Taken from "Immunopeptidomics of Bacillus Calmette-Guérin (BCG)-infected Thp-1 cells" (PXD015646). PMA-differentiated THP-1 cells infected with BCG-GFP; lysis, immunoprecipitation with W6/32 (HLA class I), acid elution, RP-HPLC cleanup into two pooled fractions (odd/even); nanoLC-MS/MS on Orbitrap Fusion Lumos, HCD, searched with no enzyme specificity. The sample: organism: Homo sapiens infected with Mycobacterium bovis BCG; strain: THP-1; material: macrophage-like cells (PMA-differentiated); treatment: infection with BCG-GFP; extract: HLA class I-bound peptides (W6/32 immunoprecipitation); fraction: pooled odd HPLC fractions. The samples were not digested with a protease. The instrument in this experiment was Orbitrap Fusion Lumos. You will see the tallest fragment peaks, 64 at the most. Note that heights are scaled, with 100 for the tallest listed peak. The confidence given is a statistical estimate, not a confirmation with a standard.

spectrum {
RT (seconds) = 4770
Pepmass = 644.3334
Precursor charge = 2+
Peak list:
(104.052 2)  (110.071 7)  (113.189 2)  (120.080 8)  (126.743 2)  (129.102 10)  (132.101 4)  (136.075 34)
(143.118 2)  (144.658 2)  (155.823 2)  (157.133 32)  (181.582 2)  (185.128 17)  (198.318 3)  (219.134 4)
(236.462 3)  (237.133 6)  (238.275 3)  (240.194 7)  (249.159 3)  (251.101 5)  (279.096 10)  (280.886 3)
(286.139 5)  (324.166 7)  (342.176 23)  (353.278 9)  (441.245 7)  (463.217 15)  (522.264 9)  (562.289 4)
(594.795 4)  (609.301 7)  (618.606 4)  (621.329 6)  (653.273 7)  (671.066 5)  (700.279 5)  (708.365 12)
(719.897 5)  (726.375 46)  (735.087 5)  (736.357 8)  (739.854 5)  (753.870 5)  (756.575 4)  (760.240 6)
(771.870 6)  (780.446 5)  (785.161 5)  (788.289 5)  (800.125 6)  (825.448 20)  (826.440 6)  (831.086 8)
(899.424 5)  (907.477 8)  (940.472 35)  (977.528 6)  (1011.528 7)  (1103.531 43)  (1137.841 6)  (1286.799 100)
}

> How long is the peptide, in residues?
12 residues long.

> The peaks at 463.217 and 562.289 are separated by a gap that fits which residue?
gap=99.072; residue=valine (V); residue mass=99.068

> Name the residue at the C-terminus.
Valine, V.

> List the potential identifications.
ALYDVGDIVHSV - high

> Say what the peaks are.
726.375 y7; 1103.531 y10; 940.472 y9; 136.075 imm. Y; 157.133 a2; 342.176 y3; 825.448 y8; 185.128 b2; 463.217 b4; 708.365 y7-H2O; 279.096 int(YD); 110.071 imm. H; 324.166 y3-H2O; 441.245 y4; 237.133 int(VH); 286.139 int(GDI); 251.101 int(YD-CO); 562.289 b5

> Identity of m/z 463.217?
m/z 463.217: b4, the first 4 residues (ALYD), charge 1+.

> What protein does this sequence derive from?
Lysine-specific demethylase 3A (KDM3A, Q9Y4C1, Homo sapiens), residues 730 to 741.

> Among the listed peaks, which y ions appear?
y3, y4, y7, y8, y9 and y10.

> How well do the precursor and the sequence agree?
Computed m/z 644.3326, giving +1.2 ppm error.